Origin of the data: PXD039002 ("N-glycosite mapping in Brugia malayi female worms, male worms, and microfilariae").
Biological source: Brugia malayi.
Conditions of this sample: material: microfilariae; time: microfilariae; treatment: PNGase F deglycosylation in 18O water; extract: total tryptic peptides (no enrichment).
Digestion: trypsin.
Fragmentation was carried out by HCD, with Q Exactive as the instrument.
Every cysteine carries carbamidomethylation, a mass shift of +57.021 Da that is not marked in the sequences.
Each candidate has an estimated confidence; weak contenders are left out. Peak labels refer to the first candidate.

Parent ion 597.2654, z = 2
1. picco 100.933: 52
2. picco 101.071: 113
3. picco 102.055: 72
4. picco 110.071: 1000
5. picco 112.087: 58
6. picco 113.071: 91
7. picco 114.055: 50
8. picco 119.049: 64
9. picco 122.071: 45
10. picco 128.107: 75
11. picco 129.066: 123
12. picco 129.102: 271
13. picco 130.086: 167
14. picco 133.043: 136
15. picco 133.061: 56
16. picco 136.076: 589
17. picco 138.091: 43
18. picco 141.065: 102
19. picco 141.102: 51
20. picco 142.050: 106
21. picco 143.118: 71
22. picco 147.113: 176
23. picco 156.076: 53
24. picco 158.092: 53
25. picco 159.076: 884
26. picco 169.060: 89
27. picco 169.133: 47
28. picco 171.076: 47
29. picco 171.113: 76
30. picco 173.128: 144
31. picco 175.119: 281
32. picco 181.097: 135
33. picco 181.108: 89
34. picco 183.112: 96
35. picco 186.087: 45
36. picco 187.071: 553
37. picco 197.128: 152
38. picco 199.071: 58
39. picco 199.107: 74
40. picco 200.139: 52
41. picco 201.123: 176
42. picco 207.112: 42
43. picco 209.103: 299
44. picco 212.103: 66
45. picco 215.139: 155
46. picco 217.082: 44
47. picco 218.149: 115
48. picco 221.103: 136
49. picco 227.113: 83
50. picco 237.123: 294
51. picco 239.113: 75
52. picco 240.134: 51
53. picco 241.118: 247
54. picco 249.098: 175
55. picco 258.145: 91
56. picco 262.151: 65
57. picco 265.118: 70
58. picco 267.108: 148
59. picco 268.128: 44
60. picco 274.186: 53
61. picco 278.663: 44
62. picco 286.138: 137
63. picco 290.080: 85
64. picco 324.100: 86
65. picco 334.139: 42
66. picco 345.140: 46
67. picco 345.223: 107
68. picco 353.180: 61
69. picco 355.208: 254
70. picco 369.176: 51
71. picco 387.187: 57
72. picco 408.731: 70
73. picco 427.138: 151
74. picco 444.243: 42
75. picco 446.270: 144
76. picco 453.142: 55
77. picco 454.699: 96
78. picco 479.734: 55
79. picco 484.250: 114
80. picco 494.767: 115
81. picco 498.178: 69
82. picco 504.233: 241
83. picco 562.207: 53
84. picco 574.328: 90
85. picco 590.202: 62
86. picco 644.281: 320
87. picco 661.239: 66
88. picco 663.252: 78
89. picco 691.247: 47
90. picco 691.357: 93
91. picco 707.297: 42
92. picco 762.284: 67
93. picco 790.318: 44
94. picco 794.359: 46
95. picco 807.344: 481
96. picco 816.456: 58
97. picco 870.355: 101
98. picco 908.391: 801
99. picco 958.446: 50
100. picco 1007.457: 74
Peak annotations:
- 110.071: Imm-H
- 159.076: a(2)+
- 908.391: y(7)+
- 136.076: Imm-Y
- 187.071: b(2)+
- 807.344: y(6)+
- 644.281: y(5)+
- 209.103: HA internal
- 237.123: TY-CO internal
- 129.102: y(1)-H2O+
- 355.208: y(3)+
- 504.233: y(8)++
- 147.113: y(1)+
- 201.123: y(2)-NH3+
- 249.098: EH-H2O internal
- 130.086: y(1)-NH3+
- 427.138: CEH internal
- 267.108: EH internal
- 286.138: b(3)+
- 133.043: Imm-C(cam)
- 218.149: y(2)+
- 484.250: y(4)+
- 454.699: y(7)++
- 258.145: a(3)+
- 181.108: HA-CO internal
- 169.060: b(2)-H2O+
- 324.100: YC internal
- 290.080: CE internal
- 171.113: AV internal
- 239.113: EH-CO internal
- 1007.457: y(8)+
- 102.055: Imm-E
- 143.118: AV-CO internal
- 265.118: TY internal
- 498.178: CEHA internal
- 590.202: YCEH internal
- 387.187: b(4)+
- 453.142: YCE internal
- 200.139: y(2)-H2O+
- 369.176: b(4)-H2O+
- 268.128: b(3)-H2O+
- 790.318: y(6)-NH3+
Best hit: DAVTYCEHAK
Posterior probability: 0.99
Modified residues: only the fixed ones; Molecular formula: C50H76N14O18S; Theoretical neutral mass: 1192.5183 Da; Precursor mass error: -1.7 ppm; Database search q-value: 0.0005; Precursor neutral mass: 1192.516 Da